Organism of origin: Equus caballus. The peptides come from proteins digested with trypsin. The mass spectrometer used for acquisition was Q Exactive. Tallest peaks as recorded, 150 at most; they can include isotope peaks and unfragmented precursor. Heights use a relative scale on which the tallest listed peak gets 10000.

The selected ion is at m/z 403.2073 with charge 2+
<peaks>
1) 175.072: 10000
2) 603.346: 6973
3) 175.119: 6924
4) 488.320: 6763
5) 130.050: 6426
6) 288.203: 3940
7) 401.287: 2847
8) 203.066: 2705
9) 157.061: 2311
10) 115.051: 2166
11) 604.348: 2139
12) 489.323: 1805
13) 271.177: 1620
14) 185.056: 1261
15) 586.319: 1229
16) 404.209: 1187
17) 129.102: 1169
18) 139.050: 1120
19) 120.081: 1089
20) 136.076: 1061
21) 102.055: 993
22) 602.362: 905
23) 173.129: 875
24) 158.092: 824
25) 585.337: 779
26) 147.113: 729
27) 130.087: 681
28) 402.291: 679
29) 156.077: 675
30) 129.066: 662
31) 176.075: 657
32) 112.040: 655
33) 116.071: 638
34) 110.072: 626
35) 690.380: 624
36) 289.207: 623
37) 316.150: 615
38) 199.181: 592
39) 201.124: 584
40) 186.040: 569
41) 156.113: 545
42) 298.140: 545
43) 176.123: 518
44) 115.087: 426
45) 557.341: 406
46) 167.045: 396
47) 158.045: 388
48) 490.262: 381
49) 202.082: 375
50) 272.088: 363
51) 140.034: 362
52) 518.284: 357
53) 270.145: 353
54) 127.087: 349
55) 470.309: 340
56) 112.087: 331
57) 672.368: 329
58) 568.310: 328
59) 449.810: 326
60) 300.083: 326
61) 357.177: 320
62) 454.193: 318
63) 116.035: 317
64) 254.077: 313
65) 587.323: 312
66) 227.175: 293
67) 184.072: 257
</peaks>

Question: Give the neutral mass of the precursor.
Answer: Mass (neutral) 804.400 Da, computed as (m/z − 1.00728) × 2.

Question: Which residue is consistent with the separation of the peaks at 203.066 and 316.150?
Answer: A gap of 113.084 fits leucine or isoleucine (L/I), residue mass 113.084.

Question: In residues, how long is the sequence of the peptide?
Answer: Length: 7 residues.

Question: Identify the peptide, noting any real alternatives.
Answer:
1) DSIVSER (prob. 90%)

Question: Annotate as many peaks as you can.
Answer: 175.07 a2, 603.35 y5, 175.12 y1, 203.07 b2, 604.35 y5 M+1, 185.06 b2-H2O, 586.32 y5-NH3, 102.06 Imm-E, 173.13 SI-CO internal, 158.09 y1-NH3, 585.34 y5-H2O, 176.08 a2 M+1, 690.38 y6, 316.15 b3, 201.12 SI internal, 298.14 b3-H2O, 176.12 y1 M+1, 490.26 y4, 112.09 Imm-R-NH3, 672.37 y6-H2O, 587.32 y5-NH3 M+1

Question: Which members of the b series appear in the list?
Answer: b2 and b3.

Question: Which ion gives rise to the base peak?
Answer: Assignment for m/z 175.072: a2, i.e. the first 2 residues (DS), charge 1+, minus CO.

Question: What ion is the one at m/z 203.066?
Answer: The peak at m/z 203.066 is assigned to b2, which represents the first 2 residues (DS), charge 1+.

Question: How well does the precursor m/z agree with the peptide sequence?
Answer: By calculation the m/z is 403.2061, which means an error of +2.9 ppm.